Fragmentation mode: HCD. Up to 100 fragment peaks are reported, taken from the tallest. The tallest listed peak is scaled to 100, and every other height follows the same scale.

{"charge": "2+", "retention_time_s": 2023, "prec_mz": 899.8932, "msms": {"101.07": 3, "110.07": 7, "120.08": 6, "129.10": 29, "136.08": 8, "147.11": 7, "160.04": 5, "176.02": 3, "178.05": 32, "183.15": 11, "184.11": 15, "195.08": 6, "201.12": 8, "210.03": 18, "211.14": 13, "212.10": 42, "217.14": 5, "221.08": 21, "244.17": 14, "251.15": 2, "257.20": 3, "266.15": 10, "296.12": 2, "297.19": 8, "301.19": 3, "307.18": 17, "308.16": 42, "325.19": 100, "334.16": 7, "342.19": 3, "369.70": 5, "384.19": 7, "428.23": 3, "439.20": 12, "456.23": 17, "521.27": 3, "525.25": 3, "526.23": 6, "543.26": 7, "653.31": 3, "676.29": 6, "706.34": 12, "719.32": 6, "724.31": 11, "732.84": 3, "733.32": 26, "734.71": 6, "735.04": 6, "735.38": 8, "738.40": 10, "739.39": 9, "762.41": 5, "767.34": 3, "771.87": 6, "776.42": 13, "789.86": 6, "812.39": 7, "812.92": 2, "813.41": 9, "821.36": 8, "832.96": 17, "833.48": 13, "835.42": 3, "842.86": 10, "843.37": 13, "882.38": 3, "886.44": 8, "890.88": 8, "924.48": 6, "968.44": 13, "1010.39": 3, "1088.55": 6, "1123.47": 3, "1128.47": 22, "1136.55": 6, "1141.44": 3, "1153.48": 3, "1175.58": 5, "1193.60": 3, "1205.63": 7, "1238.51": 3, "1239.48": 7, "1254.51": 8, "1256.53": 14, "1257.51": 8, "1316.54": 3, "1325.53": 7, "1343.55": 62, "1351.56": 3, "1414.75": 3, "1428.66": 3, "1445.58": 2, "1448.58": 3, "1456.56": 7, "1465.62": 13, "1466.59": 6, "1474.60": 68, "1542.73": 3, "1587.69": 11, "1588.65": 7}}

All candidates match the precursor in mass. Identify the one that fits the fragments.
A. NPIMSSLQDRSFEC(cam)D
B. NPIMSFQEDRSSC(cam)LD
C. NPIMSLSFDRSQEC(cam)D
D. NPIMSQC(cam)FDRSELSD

Choice D (NPIMSQC(cam)FDRSELSD). Matched b and y fragment ions: 9 for A, 10 for B, 9 for C and 18 for D.

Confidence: 99%
Peak assignments: 101.07 -> Q immonium; 120.08 -> F immonium; 183.15 -> internal PI-CO; 184.11 -> a2; 195.08 -> b2-NH3; 201.12 -> internal LS; 211.14 -> internal PI; 212.10 -> b2; 221.08 -> y2; 297.19 -> a3; 307.18 -> b3-H2O; 308.16 -> b3-NH3; 325.19 -> b3; 334.16 -> y3; 342.19 -> internal PIM; 439.20 -> b4-NH3; 456.23 -> b4; 525.25 -> b5-H2O; 526.23 -> b5-NH3; 543.26 -> b5; 653.31 -> b6-H2O; 706.34 -> y6; 724.31 -> b12-H2O²⁺; 733.32 -> b12²⁺; 789.86 -> b13²⁺; 821.36 -> y7; 842.86 -> y14²⁺; 843.37 -> y14²⁺ iso1; 890.88 -> prec-H2O²⁺; 968.44 -> y8; 1128.47 -> y9; 1238.51 -> y10-H2O; 1256.53 -> y10; 1325.53 -> y11-H2O; 1343.55 -> y11; 1465.62 -> b12; 1474.60 -> y12; 1587.69 -> y13